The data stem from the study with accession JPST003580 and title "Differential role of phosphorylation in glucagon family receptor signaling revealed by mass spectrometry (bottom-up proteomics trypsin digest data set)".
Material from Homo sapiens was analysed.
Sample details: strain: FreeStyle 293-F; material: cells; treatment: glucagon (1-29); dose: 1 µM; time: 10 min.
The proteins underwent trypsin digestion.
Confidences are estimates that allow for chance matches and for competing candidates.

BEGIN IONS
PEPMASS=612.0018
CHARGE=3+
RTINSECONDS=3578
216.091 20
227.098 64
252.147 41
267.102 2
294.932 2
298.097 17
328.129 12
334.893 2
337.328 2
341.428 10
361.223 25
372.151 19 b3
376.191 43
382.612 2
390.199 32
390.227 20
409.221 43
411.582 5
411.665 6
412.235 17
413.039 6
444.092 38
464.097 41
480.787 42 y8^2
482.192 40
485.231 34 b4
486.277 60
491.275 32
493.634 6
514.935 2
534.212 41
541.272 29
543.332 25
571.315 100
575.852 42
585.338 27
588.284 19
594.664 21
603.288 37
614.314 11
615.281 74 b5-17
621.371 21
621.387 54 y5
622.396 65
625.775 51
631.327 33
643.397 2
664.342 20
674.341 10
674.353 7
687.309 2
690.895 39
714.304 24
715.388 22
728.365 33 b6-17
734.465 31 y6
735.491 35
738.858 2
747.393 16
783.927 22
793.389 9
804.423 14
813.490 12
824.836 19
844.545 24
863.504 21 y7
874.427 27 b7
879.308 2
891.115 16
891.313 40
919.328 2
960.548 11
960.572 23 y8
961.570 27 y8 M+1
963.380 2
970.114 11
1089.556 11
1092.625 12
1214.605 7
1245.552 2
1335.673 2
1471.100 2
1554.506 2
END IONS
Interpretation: [Carbamidomethyl]-GEQLFLEPELVIPHR
Probability correct: 25%
Next best: GE[Carbamidomethyl]QLFLEPELVIPHR, 10%; another sequence or form, 65%